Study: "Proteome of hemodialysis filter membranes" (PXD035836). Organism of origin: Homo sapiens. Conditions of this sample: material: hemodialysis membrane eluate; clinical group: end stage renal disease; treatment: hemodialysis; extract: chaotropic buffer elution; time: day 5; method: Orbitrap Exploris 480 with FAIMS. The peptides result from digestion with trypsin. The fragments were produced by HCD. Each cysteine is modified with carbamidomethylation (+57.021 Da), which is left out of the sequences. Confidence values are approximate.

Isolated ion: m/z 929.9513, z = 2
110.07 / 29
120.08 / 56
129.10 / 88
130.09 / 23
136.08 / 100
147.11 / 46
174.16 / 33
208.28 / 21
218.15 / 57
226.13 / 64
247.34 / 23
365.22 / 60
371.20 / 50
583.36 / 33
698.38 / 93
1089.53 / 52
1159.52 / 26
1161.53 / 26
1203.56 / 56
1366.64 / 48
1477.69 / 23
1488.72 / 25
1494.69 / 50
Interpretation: RVDLVDFEDNYQFAK
Confidence: 0.99
Runners-up: none close
Calculated mass: 1857.8897 Da
Error: -0.9 ppm
Share of listed intensity explained: 82%
Backbone bonds with an ion: 9 of 14
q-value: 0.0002
Protein's organism: Homo sapiens
Order not fixed by the main ion series: R1-D3, L4-V5, F7-D9
Ions assigned: Imm-Y 136.08, b6 698.38, y1-H2O 129.10, y3 365.22, y2 218.15, b10 1203.56, Imm-F 120.08, b9 1089.53, b3 371.20, b12 1494.69, b11 1366.64, y1 147.11, b5 583.36, y9 1161.53, y12 1488.72, b12-NH3 1477.69, y1-NH3 130.09